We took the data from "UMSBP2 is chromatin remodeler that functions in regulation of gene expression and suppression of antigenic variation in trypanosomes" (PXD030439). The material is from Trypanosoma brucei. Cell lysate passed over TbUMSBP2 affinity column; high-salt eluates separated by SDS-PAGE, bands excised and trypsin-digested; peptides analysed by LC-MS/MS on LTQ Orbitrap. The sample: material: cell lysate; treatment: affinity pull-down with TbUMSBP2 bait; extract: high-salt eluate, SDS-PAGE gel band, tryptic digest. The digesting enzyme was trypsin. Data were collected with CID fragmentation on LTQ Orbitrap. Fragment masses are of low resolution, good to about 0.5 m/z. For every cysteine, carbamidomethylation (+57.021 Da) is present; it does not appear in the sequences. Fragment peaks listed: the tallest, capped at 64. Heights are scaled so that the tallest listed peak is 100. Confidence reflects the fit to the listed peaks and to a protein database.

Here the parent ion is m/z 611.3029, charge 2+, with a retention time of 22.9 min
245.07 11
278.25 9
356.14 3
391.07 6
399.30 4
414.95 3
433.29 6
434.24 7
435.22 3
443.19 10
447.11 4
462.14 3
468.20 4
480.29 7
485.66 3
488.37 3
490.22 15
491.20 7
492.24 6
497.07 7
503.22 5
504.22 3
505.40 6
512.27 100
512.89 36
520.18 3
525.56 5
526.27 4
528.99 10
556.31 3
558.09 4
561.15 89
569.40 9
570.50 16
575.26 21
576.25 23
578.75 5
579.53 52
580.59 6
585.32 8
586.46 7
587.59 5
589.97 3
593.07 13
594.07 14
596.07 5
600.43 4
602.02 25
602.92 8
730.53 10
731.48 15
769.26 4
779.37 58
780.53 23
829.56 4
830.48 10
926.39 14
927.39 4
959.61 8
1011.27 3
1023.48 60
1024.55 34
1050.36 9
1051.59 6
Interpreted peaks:
- 512.27: y4
- 569.40: y5 +G
- 779.37: y7 +PL
- 926.39: y8 +M(ox)
- 1023.48: y9 +P
- 561.15: y10^2+ +P
- 443.19: b4
- 278.25: b3-18
- 780.53: y7 isotope
- 927.39: y8 isotope
- 1024.55: y9 isotope
Best hit: TPPM(ox)PLGSSYR (confident, 99%)
Theoretical neutral mass: 1220.5860 Da; Precursor error: +4.3 ppm; Matched intensity: 47%; Source protein: La protein (Tb10.70.5360, Q38C07); Protein positions: 209-219; Residues the ladder does not order: P5-L6, S8-R11